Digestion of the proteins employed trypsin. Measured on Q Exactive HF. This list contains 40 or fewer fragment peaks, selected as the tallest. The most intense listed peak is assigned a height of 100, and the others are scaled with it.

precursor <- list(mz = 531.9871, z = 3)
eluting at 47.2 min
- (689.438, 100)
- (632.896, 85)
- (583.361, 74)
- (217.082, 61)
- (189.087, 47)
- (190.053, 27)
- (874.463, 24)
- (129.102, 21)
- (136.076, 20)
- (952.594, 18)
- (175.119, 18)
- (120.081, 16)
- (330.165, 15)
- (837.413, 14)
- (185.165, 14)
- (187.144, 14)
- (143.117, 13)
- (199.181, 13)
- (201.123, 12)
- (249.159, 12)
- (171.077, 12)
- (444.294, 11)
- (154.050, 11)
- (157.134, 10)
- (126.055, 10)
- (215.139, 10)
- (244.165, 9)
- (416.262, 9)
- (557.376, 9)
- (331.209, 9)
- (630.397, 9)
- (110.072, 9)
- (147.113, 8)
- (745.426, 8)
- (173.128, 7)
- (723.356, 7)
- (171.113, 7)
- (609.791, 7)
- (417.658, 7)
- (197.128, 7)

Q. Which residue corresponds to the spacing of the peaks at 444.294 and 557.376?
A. The spacing comes out at 113.082. That corresponds to leucine or isoleucine (L/I), residue mass 113.084.

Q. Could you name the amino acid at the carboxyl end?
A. Residue: arginine (R).

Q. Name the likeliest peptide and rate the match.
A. SELVGRPVAQLLVGR
Confidence in the match: very high

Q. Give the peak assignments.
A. 175.119 y_1 +R | 331.209 y_3 +VG | 444.294 y_4 +L | 557.376 y_5 +L | 952.594 y_9 | 583.361 y_11(2+) +GR | 632.896 y_12(2+) +V | 689.438 y_13(2+) +L | 217.082 b_2 +SE | 330.165 b_3 +L | 189.087 a_2 | 143.117 internal-VA-CO | 171.113 internal-VA | 197.128 internal-PV